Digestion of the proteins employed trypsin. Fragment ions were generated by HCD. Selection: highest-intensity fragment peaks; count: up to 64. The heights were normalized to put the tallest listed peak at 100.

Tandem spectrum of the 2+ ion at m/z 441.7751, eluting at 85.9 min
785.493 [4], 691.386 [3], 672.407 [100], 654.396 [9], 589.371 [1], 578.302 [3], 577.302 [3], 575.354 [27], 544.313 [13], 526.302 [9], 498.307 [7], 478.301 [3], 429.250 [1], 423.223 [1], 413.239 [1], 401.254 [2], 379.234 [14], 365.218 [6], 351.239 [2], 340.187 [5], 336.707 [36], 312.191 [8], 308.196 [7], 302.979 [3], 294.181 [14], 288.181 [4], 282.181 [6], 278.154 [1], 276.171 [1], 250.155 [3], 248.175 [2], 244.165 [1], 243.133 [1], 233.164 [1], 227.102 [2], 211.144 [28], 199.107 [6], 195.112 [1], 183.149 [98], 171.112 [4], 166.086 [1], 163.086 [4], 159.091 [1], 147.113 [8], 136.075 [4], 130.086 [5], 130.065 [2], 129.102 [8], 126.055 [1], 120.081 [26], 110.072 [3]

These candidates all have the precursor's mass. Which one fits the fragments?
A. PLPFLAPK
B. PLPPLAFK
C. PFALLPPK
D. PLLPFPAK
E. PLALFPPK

Best fit: B
Matches (b and y ions) = 9 for A, 12 for B, 4 for C, 5 for D and 7 for E.

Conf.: high
Interpreted peaks: immonium F = 120.081, y1-18 = 129.102, y1-17 = 130.086, y1 = 147.113, a2 = 183.149, PP internal = 195.112, b2 = 211.144, y2-18 = 276.171, PLA internal = 282.181, y5(2+) = 288.181, y2 = 294.181, b3 = 308.196, y6(2+) = 336.707, y3 = 365.218, PPLA internal = 379.234, PLAF internal = 429.250, y4 = 478.301, PPLAF internal = 526.302, y5 = 575.354, b6 = 589.371, y6 = 672.407, y7 = 785.493